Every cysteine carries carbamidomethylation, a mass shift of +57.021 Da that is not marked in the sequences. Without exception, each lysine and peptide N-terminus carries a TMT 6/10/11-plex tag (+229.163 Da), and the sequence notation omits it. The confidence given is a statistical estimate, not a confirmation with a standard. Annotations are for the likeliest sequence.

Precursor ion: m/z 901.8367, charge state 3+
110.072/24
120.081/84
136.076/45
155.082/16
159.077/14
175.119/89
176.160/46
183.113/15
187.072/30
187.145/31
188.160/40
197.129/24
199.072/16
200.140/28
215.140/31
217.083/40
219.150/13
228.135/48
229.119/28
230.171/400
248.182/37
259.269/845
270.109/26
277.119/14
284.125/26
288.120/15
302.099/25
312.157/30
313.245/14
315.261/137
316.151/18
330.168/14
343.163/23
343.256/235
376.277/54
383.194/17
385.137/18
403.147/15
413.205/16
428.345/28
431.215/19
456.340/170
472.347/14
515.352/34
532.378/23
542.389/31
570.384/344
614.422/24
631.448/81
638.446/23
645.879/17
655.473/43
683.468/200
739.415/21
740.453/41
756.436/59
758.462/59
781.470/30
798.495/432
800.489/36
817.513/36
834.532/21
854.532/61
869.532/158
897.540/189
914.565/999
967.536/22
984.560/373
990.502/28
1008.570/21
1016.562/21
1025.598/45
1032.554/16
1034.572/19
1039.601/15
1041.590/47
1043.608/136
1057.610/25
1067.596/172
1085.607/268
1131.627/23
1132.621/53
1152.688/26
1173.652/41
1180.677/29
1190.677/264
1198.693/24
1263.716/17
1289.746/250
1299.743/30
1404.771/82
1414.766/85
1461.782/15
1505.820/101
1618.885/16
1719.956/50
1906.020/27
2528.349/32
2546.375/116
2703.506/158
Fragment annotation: 175.119: y1 | 532.378: y2 | 631.448: y3 | 817.513: y5 | 914.565: y6 | 1043.608: y7 | 1190.677: y8 | 1289.746: y9 | 1404.771: y10 | 1505.820: y11 | 1719.956: y13 | 1906.020: y15 | 343.256: b1 | 456.340: b2 | 570.384: b3 | 683.468: b4 | 798.495: b5 | 869.532: b6 | 984.560: b7 | 1085.607: b8 | 1198.693: b9 | 1299.743: b10 | 1414.766: b11 | 515.352: y2-NH3 | 614.422: y3-NH3 | 800.489: y5-NH3 | 897.540: y6-NH3 | 1025.598: y7-H2O | 1173.652: y8-NH3 | 781.470: b5-NH3 | 967.536: b7-NH3 | 1067.596: b8-H2O | 1180.677: b9-H2O | 315.261: a1 | 428.345: a2 | 542.389: a3 | 655.473: a4 | 1057.610: a8 | 2703.506: p | 155.082: internal-PG | 159.077: internal-DA-CO | 187.072: internal-DA | 187.145: internal-TL-CO | 197.129: internal-TL-H2O | 199.072: internal-DT-H2O | 200.140: internal-LN-CO | 215.140: internal-TL | 217.083: internal-DT | 228.135: internal-LN | 229.119: internal-ID | 270.109: internal-ADT-H2O | 277.119: internal-FE | 284.125: internal-EPG | 288.120: internal-ADT | 302.099: internal-DAD | 312.157: internal-DTL-H2O | 316.151: internal-TDV | 330.168: internal-DTL | 343.163: internal-NID | 383.194: internal-PGEV | 403.147: internal-DADT | 431.215: internal-DTLT | 740.453: internal-PGEVK | 120.081: imm. F | 230.171: cleaved tag
Top hit: LLNIDADTLTDVFEPGEVKR
Probability: 0.99
Monoisotopic mass: 2702.4896 Da
Explained intensity: 78%
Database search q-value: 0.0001
Taxon: Bacillus subtilis
Observed mass: 2702.488 Da

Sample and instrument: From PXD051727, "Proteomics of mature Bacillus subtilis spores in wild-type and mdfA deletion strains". The biological material was derived from Bacillus subtilis PY79. Experimental condition: strain: PY79; material: mature spores; extract: high pH reversed-phase peptide fraction; fraction: 4. The proteins had been digested by trypsin. Source instrument: Orbitrap Fusion.